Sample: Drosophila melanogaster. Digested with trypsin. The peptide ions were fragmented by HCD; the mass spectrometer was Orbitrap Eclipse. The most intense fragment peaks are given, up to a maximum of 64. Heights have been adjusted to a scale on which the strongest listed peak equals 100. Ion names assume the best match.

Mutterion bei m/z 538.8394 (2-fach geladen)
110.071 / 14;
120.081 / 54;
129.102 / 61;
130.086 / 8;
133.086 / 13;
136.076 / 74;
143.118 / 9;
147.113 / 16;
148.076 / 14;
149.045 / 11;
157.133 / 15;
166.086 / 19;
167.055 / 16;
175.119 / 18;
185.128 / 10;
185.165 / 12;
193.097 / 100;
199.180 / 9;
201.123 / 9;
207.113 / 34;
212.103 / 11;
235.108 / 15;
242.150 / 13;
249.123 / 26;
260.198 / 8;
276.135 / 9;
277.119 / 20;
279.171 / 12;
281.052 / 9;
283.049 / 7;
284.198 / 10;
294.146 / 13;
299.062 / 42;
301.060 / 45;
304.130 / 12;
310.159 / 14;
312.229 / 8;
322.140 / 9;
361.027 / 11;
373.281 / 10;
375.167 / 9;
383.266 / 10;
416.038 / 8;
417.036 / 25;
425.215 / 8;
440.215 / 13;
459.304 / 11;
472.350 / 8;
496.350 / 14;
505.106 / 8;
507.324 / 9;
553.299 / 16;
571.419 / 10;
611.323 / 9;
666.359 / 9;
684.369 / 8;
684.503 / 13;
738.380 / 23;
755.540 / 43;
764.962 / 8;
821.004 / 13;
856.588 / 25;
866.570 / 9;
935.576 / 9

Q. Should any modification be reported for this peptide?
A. Yes. To report: carbamidomethylation on the N-terminus.

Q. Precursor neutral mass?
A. M = (m/z − 1.00728) × 2 = 1075.664 Da.

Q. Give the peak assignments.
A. y1 +K = 147.113; y2 +L = 260.198; y3 +L = 373.281; y4 +V = 472.350; y5 +V = 571.419; y6 +L = 684.503; y7 +A = 755.540; y8 +T = 856.588; b2 +(+57.02)-YT = 322.140; y1-18 = 129.102; y1-17 = 130.086; b2-18 = 304.130; b3-18 = 375.167; a1 = 193.097; a2 = 294.146; internal ALV = 284.198; internal LVV = 312.229; internal ALVV = 383.266; immonium Y = 136.076

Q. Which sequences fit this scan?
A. {"(+57.02)-YTALVVLLK": "85%"}

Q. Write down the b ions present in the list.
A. b2.

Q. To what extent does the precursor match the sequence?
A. The calculated m/z is 538.8393, so the error is +0.1 ppm.

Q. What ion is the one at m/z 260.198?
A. At m/z 260.198 the ion is y2, which denotes the last 2 residues (LK), charge 1+.